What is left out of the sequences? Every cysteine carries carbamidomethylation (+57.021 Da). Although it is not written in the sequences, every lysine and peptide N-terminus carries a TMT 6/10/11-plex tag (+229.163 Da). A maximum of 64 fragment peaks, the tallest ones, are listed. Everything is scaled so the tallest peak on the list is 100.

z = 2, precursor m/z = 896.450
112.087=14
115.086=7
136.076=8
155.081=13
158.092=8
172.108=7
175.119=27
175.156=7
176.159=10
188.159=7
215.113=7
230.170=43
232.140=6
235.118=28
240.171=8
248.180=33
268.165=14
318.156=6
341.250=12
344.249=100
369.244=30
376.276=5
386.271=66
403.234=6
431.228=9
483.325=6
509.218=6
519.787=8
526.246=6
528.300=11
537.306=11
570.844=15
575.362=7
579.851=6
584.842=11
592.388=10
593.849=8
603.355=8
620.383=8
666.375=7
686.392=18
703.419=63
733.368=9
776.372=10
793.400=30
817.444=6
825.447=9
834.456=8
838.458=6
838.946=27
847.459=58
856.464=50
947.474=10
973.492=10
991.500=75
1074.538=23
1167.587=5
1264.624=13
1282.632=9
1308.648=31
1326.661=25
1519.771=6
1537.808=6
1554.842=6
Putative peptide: RPHT[Phospho]PTPGIYMGR (confident, 99%)
PTMs: phosphorylation on T4
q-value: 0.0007
Taxon: Homo sapiens
Stretches of unproven order: P5-T6, P7-I9, Y10-M11
Fragment ions: 175.119 -> y(1) +R, 232.140 -> y(2) +G, 526.246 -> y(4) +YM, 793.400 -> y(7) +PGI, 991.500 -> y(9) +PT, 386.271 -> b(1) +R, 483.325 -> b(2) +P, 620.383 -> b(3) +H, 158.092 -> y(1)-NH3, 215.113 -> y(2)-NH3, 509.218 -> y(4)-NH3, 776.372 -> y(7)-NH3, 973.492 -> y(9)-H2O, 1074.538 -> y(10)-H3PO4, 1308.648 -> y(12)-H3PO4, 603.355 -> b(3)-NH3, 703.419 -> b(4)-H3PO4, 528.300 -> b(8)-H3PO4^2, 584.842 -> b(9)-H3PO4^2, 666.375 -> b(10)-H3PO4^2, 592.388 -> a(3), 847.459 -> p-H3PO4^2, 155.081 -> internal PG, 235.118 -> internal PH, 268.165 -> internal PGI, 431.228 -> internal PGIY, 112.087 -> R-NH3 immonium, 136.076 -> Y immonium, 230.170 -> cleaved tag

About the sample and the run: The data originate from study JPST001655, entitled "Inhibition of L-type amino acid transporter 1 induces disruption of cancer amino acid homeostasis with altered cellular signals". The analysed material came from Homo sapiens. The sample: material: biliary tract cancer cells; strain: KKU-100; time: 30 min; extract: Fe(III)-IMAC phosphopeptide enrichment. Cleavage enzyme: trypsin. The instrument used was Q Exactive.